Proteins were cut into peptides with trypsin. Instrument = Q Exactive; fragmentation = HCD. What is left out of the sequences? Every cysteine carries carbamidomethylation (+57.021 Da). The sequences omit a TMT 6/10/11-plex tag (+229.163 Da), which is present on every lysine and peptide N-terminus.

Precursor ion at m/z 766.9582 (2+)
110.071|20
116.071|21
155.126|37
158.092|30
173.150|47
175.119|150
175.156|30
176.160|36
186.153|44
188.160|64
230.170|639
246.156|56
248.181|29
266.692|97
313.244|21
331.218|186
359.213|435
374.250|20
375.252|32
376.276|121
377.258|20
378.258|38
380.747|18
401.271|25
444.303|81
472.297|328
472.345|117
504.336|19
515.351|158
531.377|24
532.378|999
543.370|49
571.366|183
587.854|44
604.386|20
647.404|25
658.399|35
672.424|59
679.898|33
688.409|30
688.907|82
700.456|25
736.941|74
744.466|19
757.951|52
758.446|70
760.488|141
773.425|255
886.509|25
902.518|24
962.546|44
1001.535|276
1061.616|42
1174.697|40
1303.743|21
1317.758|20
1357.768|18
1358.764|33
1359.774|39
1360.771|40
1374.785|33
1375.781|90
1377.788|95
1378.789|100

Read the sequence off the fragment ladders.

The precursor at m/z 766.9582, charge 2+, has a neutral mass of 1531.902 Da.

y-ion series, C-terminus onward, starting at 19.018 (water plus a proton):
y1 175.119: +156.101 = R
y2 532.378: +357.259 = K(+229.16)
y3 647.404: +115.026 = D
y4 760.488: +113.084 = L/I
y6 962.546: +202.058 = possibly A + M, or D + S (order not shown)
y7 1061.616: +99.070 = V
y8 1174.697: +113.081 = L/I
Taking the last y ion from MH+ leaves 358.21 = E with the terminal +229.16

We read the b series from the N-terminus, starting from a proton (1.007):
b1 359.213: +358.206 = E with the terminal +229.16
b2 472.297: +113.084 = L/I
b3 571.366: +99.069 = V
b4 658.399: +87.033 = S
b5 773.425: +115.026 = D
b6 886.509: +113.084 = L/I
b7 1001.535: +115.026 = D
Delta mass, final b ion to full peptide (MH+ minus water): 513.36 = possibly K(+229.16) + R (order not shown)

ELVSDLDKR matches; calculated mass 1531.898 Da. The steps do not tell L from I, so the letters chosen there are not shown by the ladders.

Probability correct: 99%
Peak identities: 175.119 is y1 | 532.378 is y2 | 647.404 is y3 | 760.488 is y4 | 380.747 is y4²⁺ | 962.546 is y6 | 1061.616 is y7 | 1174.697 is y8 | 587.854 is y8²⁺ | 359.213 is b1 | 472.297 is b2 | 571.366 is b3 | 658.399 is b4 | 773.425 is b5 | 886.509 is b6 | 1001.535 is b7 | 679.898 is b8²⁺ | 158.092 is y1-NH3 | 515.351 is y2-NH3 | 331.218 is a1 | 444.303 is a2 | 543.370 is a3 | 757.951 is precursor-H2O²⁺ | 758.446 is precursor-NH3²⁺ | 230.170 is cleaved tag